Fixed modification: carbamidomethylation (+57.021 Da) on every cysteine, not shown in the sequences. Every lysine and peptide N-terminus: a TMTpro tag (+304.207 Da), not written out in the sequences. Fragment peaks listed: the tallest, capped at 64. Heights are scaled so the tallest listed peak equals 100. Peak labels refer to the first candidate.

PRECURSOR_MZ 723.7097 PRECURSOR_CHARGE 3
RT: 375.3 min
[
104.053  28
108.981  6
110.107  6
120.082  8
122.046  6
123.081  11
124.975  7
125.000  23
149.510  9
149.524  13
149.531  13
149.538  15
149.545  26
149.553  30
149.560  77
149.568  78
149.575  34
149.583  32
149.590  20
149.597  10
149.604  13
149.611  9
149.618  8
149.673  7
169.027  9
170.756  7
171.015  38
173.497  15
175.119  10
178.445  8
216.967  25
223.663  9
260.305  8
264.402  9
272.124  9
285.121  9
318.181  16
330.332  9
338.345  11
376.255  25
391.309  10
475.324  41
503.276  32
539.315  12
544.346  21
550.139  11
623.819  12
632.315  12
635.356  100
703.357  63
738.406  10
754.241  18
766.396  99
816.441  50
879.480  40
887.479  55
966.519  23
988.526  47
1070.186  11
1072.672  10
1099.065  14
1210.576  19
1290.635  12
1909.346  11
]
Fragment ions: {"y1": 175.12, "y4": 503.28, "y5": 632.32, "y6": 703.36, "y7": 816.44, "y8": 887.48, "y9": 988.53, "b1": 376.26, "b2": 475.32, "b3": 635.36, "b4": 766.40, "b5": 879.48, "b6": 966.52, "a4": 738.41, "int. AEA": 272.12, "imm M": 104.05}
Matches:
  AVCMLSNTTAIAEAWAR, 0.99
Cleavages seen: 13 of 16 | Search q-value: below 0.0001 | Neutral mass: 2168.107 Da | Residues whose order the peaks leave open: N7-T8, A14-A16

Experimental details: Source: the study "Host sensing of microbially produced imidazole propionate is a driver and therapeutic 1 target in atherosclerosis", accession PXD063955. The sample derives from Mus musculus. Cleaved with trypsin. Fragmentation by HCD; spectra measured on Orbitrap Fusion.